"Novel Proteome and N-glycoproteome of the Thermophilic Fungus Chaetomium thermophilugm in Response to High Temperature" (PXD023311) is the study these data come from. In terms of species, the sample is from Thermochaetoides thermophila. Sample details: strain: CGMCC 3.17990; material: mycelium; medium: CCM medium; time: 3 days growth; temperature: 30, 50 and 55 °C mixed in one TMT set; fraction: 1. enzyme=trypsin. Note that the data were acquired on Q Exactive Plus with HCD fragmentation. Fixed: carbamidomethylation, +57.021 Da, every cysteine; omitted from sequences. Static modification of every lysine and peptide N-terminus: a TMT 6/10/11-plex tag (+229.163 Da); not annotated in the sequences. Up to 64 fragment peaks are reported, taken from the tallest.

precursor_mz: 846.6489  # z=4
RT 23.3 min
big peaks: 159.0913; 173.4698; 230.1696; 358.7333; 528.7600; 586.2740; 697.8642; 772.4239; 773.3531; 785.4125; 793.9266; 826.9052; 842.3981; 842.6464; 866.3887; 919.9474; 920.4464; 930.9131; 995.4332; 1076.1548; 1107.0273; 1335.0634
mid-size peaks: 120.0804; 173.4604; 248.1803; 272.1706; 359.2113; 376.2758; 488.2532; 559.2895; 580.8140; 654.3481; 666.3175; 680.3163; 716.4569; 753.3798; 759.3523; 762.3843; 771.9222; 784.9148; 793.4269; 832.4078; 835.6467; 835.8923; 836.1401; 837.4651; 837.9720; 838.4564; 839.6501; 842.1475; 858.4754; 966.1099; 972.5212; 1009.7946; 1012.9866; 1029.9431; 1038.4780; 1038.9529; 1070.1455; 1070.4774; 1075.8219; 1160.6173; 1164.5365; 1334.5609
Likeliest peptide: EEAPREDDSTWWEESFGGNTDSKPR
Certainty: almost certain
Competing matches: none
Chemical formula: C140[13C]8H217N37[15N]2O52; Calculated monoisotopic mass: 3382.5744 Da; Precursor error: -2.3 ppm; Bond coverage: 14 of 24; From protein: alpha-glucosidase (CTHT_0064960, G0SG42); Location: 230-254; Organism: Chaetomium thermophilum; Order not shown by the fragments: P4-D7, S9-T10, G17-D21, S22-K23, P24-R25
Fragment matches: [(272.1706, "y2"), (716.4569, "y4"), (358.7333, "y4^2+"), (1160.6173, "y9"), (580.8140, "y9^2+"), (654.3481, "y10^2+"), (697.8642, "y11^2+"), (762.3843, "y12^2+"), (826.9052, "y13^2+"), (919.9474, "y14^2+"), (1012.9866, "y15^2+"), (1107.0273, "y17^2+"), (1164.5365, "y18^2+"), (966.1099, "y23^3+"), (359.2113, "b1"), (488.2532, "b2"), (559.2895, "b3"), (528.7600, "b7^2+"), (586.2740, "b8^2+"), (680.3163, "b10^2+"), (773.3531, "b11^2+"), (866.3887, "b12^2+"), (930.9131, "b13^2+"), (995.4332, "b14^2+"), (1038.9529, "b15^2+"), (1334.5609, "b21^2+"), (753.3798, "y12-18^2+"), (1029.9431, "b15-18^2+"), (842.1475, "p-18^4+"), (842.3981, "p-17^4+"), (120.0804, "F immonium"), (159.0913, "W immonium"), (230.1696, "cleaved tag"), (842.6464, "p-17^4+ 13C"), (920.4464, "y14^2+ 13C"), (1335.0634, "b21^2+ 13C")]